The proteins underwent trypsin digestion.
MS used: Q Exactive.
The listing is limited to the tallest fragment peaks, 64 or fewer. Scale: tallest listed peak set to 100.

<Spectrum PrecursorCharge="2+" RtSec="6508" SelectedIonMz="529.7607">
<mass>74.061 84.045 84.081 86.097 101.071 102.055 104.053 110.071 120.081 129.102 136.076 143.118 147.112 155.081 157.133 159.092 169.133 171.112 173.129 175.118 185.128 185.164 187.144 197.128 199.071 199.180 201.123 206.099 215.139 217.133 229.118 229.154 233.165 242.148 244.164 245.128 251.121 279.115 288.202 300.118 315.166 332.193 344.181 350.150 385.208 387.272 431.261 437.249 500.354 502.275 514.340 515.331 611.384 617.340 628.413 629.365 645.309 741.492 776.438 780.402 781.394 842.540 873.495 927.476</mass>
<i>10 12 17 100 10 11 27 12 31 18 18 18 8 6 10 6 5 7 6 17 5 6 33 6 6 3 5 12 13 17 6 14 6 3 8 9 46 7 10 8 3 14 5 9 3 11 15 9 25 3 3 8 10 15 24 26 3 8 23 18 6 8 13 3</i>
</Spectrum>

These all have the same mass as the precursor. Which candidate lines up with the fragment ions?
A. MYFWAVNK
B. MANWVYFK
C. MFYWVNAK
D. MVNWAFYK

The answer is C, MFYWVNAK.

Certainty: very high, 99%
Peak annotations: immonium K-NH3 at 84.08 | immonium M at 104.05 | immonium F at 120.08 | y1-H2O at 129.10 | immonium Y at 136.08 | y1 at 147.11 | immonium W at 159.09 | y2-NH3 at 201.12 | a2 at 251.12 | b2 at 279.12 | y3-NH3 at 315.17 | y3 at 332.19 | y4 at 431.26 | y5 at 617.34 | y6 at 780.40 | y7 at 927.48